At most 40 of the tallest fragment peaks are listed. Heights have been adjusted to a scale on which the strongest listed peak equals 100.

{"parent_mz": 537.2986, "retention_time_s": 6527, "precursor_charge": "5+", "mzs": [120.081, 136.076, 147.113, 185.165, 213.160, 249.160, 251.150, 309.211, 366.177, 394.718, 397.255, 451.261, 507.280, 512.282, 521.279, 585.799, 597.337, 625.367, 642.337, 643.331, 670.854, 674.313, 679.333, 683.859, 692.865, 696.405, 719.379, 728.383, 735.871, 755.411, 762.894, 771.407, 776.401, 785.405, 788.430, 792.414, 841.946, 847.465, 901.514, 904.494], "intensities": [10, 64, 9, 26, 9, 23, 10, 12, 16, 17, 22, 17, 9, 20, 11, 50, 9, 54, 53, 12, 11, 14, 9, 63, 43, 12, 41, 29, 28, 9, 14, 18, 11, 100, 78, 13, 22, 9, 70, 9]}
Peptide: VIRIYSDGHELTANLVLYLDHLK
ID confidence: almost certain
PTMs: none
Calculated monoisotopic mass: 2681.4541 Da
Mass error: +0.9 ppm
Intensity explained: 83%
Bonds covered: 16 of 22
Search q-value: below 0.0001
Species: Trichoplusia ni
Measured neutral mass: 2681.457 Da
Order not shown by the fragments: V1-I2, R3-D7, H21-L22
Peak labels: 136.076 -> imm Y, 147.113 -> y1, 185.165 -> a2, 213.160 -> b2, 251.150 -> internal HL, 366.177 -> internal LDH, 394.718 -> y6++, 397.255 -> y3, 451.261 -> y7++, 512.282 -> y4, 521.279 -> b9++, 585.799 -> b10++, 625.367 -> y5, 642.337 -> b11++, 683.859 -> b12-H2O++, 692.865 -> b12++, 719.379 -> b13-H2O++, 728.383 -> b13++, 771.407 -> y6-NH3, 776.401 -> b14-H2O++, 785.405 -> b14++, 788.430 -> y6, 841.946 -> b15++, 847.465 -> b7, 901.514 -> y7, 904.494 -> b8

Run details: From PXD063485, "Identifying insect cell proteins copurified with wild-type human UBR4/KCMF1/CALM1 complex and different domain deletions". In terms of species, the sample is from Trichoplusia ni. Sample conditions: strain: High Five cells; material: purified recombinant human UBR4/KCMF1/CALM1 complex with copurified insect proteins; extract: HisTrap affinity and size-exclusion purification. Proteins were proteolysed with trypsin. How were the spectra acquired? On Orbitrap Exploris 480, using HCD.